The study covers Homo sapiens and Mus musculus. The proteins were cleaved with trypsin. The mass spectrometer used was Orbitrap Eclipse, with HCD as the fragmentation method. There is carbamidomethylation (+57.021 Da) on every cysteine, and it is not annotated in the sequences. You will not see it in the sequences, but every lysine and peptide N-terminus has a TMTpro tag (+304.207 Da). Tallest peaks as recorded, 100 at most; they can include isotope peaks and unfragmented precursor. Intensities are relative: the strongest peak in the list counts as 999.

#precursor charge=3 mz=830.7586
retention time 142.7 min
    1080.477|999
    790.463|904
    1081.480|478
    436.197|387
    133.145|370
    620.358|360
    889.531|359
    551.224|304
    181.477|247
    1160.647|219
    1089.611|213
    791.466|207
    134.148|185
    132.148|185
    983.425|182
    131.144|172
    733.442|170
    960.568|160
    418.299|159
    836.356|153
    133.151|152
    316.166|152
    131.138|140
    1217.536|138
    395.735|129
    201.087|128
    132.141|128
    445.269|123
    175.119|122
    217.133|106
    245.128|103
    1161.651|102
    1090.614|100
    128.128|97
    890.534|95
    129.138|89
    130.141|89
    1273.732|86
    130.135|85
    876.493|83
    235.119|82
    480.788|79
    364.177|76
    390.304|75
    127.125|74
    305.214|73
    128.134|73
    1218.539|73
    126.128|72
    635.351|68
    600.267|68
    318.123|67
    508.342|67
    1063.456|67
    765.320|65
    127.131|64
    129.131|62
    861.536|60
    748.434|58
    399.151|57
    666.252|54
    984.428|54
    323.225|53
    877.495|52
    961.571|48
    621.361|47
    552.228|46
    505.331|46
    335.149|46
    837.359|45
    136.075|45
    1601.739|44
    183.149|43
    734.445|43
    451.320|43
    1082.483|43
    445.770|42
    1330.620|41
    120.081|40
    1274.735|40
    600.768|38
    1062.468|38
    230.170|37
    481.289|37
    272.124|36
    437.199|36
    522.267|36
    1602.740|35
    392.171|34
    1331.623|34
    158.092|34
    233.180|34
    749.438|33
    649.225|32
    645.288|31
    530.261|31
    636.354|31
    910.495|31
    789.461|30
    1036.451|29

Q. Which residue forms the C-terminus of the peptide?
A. The residue is arginine (R).

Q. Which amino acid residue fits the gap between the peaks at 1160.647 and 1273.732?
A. A residue mass of 113.084, that of leucine or isoleucine (L/I), matches the observed gap of 113.085.

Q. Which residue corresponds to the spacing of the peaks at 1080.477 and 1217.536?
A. The gap is 137.059, which matches histidine (H), residue mass 137.059.

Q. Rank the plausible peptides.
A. ISDLGVAEALHPFAVDDTCR [0.99]

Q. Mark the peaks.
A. y1 175.12, y2 335.15, y3 436.20, y4 551.22, y5 666.25, y6 765.32, y7 836.36, y8 983.43, y9 1080.48, y10 1217.54, y11 1330.62, y14 1601.74, b1 418.30, b2 505.33, b3 620.36, b4 733.44, b5 790.46, b6 889.53, b7 960.57, b8 1089.61, b9 1160.65, b10 1273.73, y1-NH3 158.09, y2-NH3 318.12, y5-NH3 649.23, y9-H2O 1062.47, y9-NH3 1063.46, y10-H2O++ 600.27, a1 390.30, a6 861.54, int(AE) 201.09, int(PF-CO) 217.13, int(HP) 235.12, int(PF) 245.13, int(AEA) 272.12, int(PFA) 316.17, int(PFAVD) 530.26, int(PFAVDD) 645.29, imm. F 120.08, cleaved tag 305.21, tag reporter 126.13, tag reporter 127.13, tag reporter 127.13, tag reporter 128.13, tag reporter 128.13, tag reporter 129.13, tag reporter 129.14, tag reporter 130.14, tag reporter 130.14, tag reporter 131.14, tag reporter 131.14, tag reporter 132.14, tag reporter 132.15, tag reporter 133.15, tag reporter 133.15, tag reporter 134.15, y3 13C 437.20, y4 13C 552.23, y10-H2O++ 13C 600.77, b3 13C 621.36, b4 13C 734.45, b5 13C 791.47, y7 13C 837.36, b6 13C 890.53, b7 13C 961.57, y8 13C 984.43, y9 13C 1081.48, y9 13C2 1082.48, b8 13C 1090.61, b9 13C 1161.65, y10 13C 1218.54, b10 13C 1274.74, y11 13C 1331.62, y14 13C 1602.74

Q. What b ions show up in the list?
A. b1, b2, b3, b4, b5, b6, b7, b8, b9 and b10.

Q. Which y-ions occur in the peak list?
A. y1, y2, y3, y4, y5, y6, y7, y8, y9, y10, y11 and y14.

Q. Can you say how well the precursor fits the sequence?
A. Against the calculated m/z of 830.7588, the error is -0.2 ppm.

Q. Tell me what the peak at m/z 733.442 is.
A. m/z 733.442: b4, the first 4 residues (ISDL), charge 1+.